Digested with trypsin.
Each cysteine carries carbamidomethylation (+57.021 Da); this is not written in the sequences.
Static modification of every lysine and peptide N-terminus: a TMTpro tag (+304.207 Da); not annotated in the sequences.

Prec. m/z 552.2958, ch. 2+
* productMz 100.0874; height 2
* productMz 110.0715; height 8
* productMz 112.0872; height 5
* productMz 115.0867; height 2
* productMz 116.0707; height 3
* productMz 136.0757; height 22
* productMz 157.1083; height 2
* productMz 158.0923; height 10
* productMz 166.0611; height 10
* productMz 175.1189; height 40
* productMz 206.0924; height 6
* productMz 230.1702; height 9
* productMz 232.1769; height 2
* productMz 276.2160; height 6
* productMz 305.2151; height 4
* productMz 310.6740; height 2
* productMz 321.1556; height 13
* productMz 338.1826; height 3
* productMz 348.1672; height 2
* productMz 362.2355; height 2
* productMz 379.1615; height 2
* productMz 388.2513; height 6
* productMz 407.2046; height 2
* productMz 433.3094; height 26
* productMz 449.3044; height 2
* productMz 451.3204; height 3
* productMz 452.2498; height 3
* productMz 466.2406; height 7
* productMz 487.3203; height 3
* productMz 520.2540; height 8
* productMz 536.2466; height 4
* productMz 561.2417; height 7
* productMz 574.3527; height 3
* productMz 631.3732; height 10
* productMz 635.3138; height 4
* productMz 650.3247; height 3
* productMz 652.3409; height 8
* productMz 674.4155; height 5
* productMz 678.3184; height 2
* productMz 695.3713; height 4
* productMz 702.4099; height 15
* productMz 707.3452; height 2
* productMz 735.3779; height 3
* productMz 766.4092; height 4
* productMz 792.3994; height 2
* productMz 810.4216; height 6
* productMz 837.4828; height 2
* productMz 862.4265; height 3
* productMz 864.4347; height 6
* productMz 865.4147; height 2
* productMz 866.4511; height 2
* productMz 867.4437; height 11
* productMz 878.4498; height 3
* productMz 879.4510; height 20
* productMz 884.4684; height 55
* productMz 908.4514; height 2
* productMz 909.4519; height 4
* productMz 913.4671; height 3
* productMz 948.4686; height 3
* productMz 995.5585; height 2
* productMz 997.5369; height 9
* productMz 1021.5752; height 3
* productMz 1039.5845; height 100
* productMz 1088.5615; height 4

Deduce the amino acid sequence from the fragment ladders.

Charge 2+ and m/z 552.2958 put the neutral mass of the precursor at 1102.577 Da.

The y-ion series, read from the C-terminus, with a start of 19.018 (water plus a proton):
y1 175.1189: +156.1011 = R
y2 338.1826: +163.0637 = Y
y 466.2406: +128.0580 = a gap consistent with Q, or A + G
y 652.3409: +186.1003 = a gap consistent with S + V
Intact peptide (MH+) less the final y ion: 451.24 = M(+15.99) with the terminal +304.21

Series: b; read from: N-terminus; start: a proton (1.007):
b1 452.2498: +451.2425 = M(+15.99) with the terminal +304.21
b 695.3713: +243.1215 = a gap consistent with R + S
b 766.4092: +71.0379 = A
Subtracting water and the last b ion from MH+: 319.16 = a gap consistent with R + Y

Between the cleavages of b 695.3713 and y 466.2406, by the precursor mass: 57.02 = G

Together the steps give M(ox)<186.1003>GAYR, with each open stretch written as its mass.

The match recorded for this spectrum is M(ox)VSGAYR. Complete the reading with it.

186.1003 Da is VS, whose residues add up to 186.100.
Calculated mass 1102.577 Da; observed 1102.577 Da.

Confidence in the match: 0.99
Fragment annotation:
* 112.0872 = R-NH3 immonium
* 136.0757 = Y immonium
* 157.1083 = y1-H2O
* 158.0923 = y1-NH3
* 175.1189 = y1
* 305.2151 = tag ion
* 321.1556 = y2-NH3
* 338.1826 = y2
* 379.1615 = SGAY internal
* 452.2498 = b1
* 466.2406 = y4
* 487.3203 = b2-CH4SO
* 536.2466 = y5-NH3
* 574.3527 = b3-CH4SO
* 631.3732 = b4-CH4SO
* 635.3138 = y6-NH3
* 652.3409 = y6
* 695.3713 = b4
* 702.4099 = b5-CH4SO
* 766.4092 = b5